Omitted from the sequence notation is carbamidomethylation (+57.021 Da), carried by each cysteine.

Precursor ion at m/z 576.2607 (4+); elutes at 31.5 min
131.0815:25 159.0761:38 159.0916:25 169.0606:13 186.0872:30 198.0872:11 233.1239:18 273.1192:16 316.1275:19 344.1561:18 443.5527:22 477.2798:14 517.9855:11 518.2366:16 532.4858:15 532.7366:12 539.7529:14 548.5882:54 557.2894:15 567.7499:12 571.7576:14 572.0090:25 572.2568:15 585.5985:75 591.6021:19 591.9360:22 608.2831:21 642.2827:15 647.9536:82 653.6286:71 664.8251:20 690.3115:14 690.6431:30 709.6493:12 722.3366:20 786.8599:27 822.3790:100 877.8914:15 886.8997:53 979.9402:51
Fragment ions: {"131.0815": "a2", "159.0761": "b2", "159.0916": "imm. W", "186.0872": "int(GQ)", "198.0872": "b3-H2O", "273.1192": "int(SGQ)", "316.1275": "int(WE)", "344.1561": "b4", "443.5527": "y11^3", "477.2798": "y4", "539.7529": "y9^2", "548.5882": "y14^3", "571.7576": "precursor-H2O^4", "572.0090": "precursor-NH3^4", "572.2568": "precursor-NH3^4+i", "591.6021": "y15^3", "591.9360": "y15^3+i", "608.2831": "y10^2", "653.6286": "y16^3", "664.8251": "y11^2", "722.3366": "y12^2", "786.8599": "y13^2", "822.3790": "y14^2", "877.8914": "y15-H2O^2", "886.8997": "y15^2", "979.9402": "y16^2"}
Best candidate: ASGQWEAEDLHLDDEESSKR (confidence 99%)
Modified residues: none | Explained intensity: 69% | Bond coverage: 10 of 19 | Order not shown by the fragments: A1-S2, G3-Q4, L12-E16, S17-R20

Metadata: Recorded for this sample: run type: standard. Fragmentation used: HCD. These are synthetic peptides, not a digest.